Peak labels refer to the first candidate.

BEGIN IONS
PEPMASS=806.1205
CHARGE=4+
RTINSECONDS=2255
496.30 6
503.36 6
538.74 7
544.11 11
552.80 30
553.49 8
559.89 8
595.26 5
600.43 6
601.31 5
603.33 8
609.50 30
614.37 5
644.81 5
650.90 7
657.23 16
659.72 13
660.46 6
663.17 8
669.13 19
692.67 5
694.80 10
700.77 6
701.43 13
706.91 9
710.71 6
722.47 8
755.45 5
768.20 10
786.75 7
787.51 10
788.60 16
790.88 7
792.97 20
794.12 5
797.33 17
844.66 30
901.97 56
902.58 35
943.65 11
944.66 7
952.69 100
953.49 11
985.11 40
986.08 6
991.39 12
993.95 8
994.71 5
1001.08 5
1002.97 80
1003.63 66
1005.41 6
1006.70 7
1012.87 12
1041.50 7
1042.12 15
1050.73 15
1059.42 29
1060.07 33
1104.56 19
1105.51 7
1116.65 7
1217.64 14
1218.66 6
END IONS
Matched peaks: [(496.30, "b9^2+"), (552.80, "b10^2+"), (595.26, "y6-NH3"), (609.50, "b11^2+"), (614.37, "y12^2+"), (669.13, "y19^3+"), (706.91, "y20^3+"), (722.47, "y14^2+"), (768.20, "b14^2+"), (844.66, "y16^2+"), (901.97, "y17^2+"), (952.69, "y18^2+"), (991.39, "b9"), (1002.97, "y19^2+"), (1059.42, "y20^2+"), (1104.56, "b10"), (1105.51, "b10 isotope"), (1217.64, "b11"), (1218.66, "b11 isotope")]
Proposed peptides:
#1 VSGM(ox)SVREEIITTDDEDTSNNNSVSGSHPK | very likely
Formula: C128H209N39O56S; Calculated monoisotopic mass: 3220.4426 Da; Precursor mass error: +3.2 ppm; Matched intensity: 47%; Bonds covered: 8 of 29; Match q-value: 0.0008

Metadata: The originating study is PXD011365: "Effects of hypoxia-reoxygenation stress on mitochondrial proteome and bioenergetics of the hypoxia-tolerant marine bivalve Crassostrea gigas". The analysed material came from Magallana gigas. Sample conditions: material: gill mitochondria. Proteins were digested with trypsin. Precursor fragmentation: CID. Low-resolution MS/MS; allow 0.5 m/z on fragment masses.